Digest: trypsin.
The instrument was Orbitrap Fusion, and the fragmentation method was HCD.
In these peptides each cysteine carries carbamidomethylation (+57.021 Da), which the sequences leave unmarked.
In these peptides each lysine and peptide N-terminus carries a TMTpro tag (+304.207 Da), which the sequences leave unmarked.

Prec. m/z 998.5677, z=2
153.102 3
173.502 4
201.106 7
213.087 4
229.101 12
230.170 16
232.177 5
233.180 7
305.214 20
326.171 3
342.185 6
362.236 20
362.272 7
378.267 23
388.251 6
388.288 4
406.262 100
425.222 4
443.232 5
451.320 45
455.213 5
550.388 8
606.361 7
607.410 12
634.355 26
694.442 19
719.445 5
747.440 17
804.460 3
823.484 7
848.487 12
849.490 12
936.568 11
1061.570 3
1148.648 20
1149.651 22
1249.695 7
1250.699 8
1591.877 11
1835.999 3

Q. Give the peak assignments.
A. 451.320 -> y1; 550.388 -> y2; 607.410 -> y3; 694.442 -> y4; 823.484 -> y5; 936.568 -> y6; 1148.648 -> y8; 1249.695 -> y9; 406.262 -> b1; 634.355 -> b3; 747.440 -> b4; 848.487 -> b5; 378.267 -> a1; 606.361 -> a3; 719.445 -> a4; 201.106 -> internal PM-CO; 213.087 -> internal PD; 229.101 -> internal PM; 326.171 -> internal PDL; 342.185 -> internal PMI; 443.232 -> internal PMIT; 455.213 -> internal PDLE; 305.214 -> intact tag; 849.490 -> b5 iso1; 1149.651 -> y8 iso1; 1250.699 -> y9 iso1

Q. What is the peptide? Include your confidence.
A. TPMITPDLESGVK (near certain, 99%)

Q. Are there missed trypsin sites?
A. Zero missed sites.

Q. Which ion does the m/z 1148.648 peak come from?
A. Identity of m/z 1148.648: y8 - the last 8 residues (PDLESGVK), charge 1+.

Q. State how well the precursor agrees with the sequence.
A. Compared with the calculated m/z (998.5677), the error amounts to 0.0 ppm.

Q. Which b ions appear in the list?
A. b1, b3, b4 and b5.